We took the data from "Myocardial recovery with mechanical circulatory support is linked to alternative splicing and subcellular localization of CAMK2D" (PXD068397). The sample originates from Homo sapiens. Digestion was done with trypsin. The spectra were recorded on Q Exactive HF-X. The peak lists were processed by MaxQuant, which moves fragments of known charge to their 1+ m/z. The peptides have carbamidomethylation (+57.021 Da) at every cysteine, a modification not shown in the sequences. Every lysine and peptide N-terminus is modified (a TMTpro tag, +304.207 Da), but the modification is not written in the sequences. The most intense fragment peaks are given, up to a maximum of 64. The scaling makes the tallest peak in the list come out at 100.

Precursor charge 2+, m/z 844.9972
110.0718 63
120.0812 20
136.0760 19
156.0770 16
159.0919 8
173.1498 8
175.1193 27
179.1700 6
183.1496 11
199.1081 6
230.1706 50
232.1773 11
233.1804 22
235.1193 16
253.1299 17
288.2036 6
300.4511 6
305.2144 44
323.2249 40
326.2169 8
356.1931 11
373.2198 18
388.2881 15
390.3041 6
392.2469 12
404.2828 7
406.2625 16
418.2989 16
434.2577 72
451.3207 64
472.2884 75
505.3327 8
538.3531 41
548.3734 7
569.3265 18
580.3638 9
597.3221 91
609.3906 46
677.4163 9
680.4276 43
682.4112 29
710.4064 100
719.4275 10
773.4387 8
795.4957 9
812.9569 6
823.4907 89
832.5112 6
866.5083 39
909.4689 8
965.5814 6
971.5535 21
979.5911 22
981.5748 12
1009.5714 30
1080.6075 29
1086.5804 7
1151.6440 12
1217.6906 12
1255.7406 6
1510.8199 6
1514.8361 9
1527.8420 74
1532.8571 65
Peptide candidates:
#1 EYILWAASK (secure)
PTMs: only the fixed ones
Chemical formula: C68[13C]14H127N13[15N]4O20
Precursor error: +0.2 ppm
Explained intensity: 52%
Cleavages seen: 8 of 8
From protein: Phosphatidylinositol 4-kinase alpha (PI4KA, P42356)
Location: 1671-1679
Organism: Homo sapiens
Stretches of unproven order: none
Ions assigned:
451.3207 → y1 +K
538.3531 → y2 +S
609.3906 → y3 +A
680.4276 → y4 +A
866.5083 → y5 +W
979.5911 → y6 +L
1255.7406 → y8 +YI
434.2577 → b1 +E
597.3221 → b2 +Y
710.4064 → b3 +I
823.4907 → b4 +L
1009.5714 → b5 +W
1080.6075 → b6 +A
1151.6440 → b7 +A
406.2625 → a1
569.3265 → a2
682.4112 → a3
795.4957 → a4
981.5748 → a5
136.0760 → Y immonium
159.0919 → W immonium
305.2144 → intact tag